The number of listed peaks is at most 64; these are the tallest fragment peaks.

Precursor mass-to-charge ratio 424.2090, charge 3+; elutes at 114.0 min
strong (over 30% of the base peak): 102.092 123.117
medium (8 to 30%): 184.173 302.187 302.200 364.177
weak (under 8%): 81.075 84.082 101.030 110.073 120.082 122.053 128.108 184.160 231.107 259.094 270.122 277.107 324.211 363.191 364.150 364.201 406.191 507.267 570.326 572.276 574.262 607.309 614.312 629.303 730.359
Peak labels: nothing assigned
Shortlist: no peptide assigned
Measured neutral mass: 1269.605 Da

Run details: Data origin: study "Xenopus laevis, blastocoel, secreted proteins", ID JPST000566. The sample analysed here came from Xenopus laevis. NanoLC-MS/MS with miniaturized spray columns on Orbitrap Fusion Lumos, TripleTOF 5600 or Q Exactive. The peptides result from digestion with trypsin.